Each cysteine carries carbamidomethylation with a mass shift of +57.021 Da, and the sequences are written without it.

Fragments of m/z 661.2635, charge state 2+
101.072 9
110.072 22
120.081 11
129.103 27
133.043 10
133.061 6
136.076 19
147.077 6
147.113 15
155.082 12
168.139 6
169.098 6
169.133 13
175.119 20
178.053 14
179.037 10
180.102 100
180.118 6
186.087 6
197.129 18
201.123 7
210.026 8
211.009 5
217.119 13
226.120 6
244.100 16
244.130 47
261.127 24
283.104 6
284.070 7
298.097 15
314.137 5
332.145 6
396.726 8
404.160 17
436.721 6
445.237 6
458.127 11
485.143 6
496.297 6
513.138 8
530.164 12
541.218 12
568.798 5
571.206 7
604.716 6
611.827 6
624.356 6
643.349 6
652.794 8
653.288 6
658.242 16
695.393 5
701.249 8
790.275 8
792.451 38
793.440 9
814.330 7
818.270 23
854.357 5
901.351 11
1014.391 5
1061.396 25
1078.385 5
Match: LM(ox)CSLCHCPGA
Estimated confidence: secure, 99%
Molecular formula: C51H84N16O17S4
Calculated monoisotopic mass: 1320.5083 Da
Intensity explained: 30%
Bonds covered: 9 of 10
Organism: Homo sapiens
Observed mass: 1320.512 Da
Peptide ends: one end was not made by the enzyme
Ion assignments:
  147.077 y2
  244.130 y3
  404.160 y4
  541.218 y5
  701.249 y6
  814.330 y7
  901.351 y8
  1061.396 y9
  604.716 y10++
  261.127 b2
  1078.385 b8
  226.120 y3-H2O
  197.129 b2-CH4SO
  1014.391 b8-CH4SO
  458.127 int CHC
  110.072 immonium H
  133.043 immonium C(cam)

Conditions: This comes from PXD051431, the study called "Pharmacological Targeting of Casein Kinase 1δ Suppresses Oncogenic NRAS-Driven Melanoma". Sample origin: Homo sapiens. Recorded for this sample: strain: SK-MEL-103; material: cells; treatment: bait: empty vector (FLAG-S); extract: tandem affinity purification (anti-FLAG then S-protein). Proteolysis: trypsin. For these measurements the instrument was Q Exactive and fragmentation was done by HCD.